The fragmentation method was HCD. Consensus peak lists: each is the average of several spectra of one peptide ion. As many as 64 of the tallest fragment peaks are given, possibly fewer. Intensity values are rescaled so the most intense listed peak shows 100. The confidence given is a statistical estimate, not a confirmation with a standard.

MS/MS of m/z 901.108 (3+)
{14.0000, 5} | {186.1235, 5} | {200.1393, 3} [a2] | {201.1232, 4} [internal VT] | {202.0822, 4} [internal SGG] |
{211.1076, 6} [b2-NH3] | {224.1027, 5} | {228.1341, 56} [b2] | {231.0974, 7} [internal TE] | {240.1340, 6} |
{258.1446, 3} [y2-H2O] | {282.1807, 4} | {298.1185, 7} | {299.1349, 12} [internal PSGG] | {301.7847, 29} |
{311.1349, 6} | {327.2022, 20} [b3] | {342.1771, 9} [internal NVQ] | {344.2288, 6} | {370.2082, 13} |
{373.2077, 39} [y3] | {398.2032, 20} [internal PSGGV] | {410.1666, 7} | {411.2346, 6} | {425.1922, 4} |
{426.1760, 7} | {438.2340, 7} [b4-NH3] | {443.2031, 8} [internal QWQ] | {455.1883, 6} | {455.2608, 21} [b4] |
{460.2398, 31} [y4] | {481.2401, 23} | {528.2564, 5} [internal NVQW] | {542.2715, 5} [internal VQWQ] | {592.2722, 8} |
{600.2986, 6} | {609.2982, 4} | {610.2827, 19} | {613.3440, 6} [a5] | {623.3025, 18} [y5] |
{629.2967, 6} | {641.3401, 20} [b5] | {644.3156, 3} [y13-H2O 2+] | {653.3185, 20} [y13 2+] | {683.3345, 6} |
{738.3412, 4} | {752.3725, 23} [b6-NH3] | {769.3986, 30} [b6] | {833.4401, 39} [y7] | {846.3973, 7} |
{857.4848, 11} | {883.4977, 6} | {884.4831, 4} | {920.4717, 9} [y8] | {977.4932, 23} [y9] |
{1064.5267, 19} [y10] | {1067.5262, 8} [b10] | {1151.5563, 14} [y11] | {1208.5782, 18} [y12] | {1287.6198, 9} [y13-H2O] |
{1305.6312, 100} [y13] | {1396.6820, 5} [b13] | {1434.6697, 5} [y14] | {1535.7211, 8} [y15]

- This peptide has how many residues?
  26 residues long.

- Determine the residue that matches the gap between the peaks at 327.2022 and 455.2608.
  A gap of 128.0586 fits glutamine (Q), residue mass 128.0586.

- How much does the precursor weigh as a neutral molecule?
  2700.302 Da = 3 × (m/z − 1.00728).

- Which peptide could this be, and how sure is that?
  - LNVQWQPSGGVTEPGSSGSPIYSPEK	very high

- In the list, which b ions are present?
  b2, b3, b4, b5, b6, b10 and b13.

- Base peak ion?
  m/z 1305.6312 is due to y13, that is, the last 13 residues (PGSSGSPIYSPEK), charge 1+.